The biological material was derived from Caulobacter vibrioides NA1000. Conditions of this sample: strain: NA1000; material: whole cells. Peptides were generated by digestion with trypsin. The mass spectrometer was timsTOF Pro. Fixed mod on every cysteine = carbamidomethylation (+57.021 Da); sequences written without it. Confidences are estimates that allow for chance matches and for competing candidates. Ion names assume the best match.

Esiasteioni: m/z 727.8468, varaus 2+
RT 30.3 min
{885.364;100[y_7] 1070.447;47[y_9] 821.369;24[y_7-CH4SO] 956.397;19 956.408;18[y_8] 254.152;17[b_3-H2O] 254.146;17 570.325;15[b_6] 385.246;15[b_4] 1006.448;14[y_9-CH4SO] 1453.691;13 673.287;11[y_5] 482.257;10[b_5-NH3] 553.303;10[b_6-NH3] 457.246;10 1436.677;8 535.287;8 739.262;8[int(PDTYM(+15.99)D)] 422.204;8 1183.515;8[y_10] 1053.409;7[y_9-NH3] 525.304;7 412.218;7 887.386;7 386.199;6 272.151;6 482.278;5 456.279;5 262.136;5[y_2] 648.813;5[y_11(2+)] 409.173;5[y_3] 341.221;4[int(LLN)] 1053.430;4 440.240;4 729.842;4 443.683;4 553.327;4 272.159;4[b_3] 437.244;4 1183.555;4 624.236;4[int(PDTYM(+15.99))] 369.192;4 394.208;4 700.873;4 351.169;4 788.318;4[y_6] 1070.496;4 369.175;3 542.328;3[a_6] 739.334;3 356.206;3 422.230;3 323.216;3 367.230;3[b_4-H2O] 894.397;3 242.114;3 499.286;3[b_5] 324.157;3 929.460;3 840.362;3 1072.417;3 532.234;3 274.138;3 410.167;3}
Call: GTLLNAPDTYM(+15.99)DK (prob. 99%)
PTMs: oxidation on M11 | Formula: C62H99N15O23S | Calculated monoisotopic mass: 1453.6759 Da | Mass error: +2.2 ppm | Share of listed intensity explained: 62% | Cleavages seen: 9 of 12 | Protein: Fructose-1,6-bisphosphatase (glpX, A0A0H3C840) | Species: Caulobacter vibrioides | Measured neutral mass: 1453.679 Da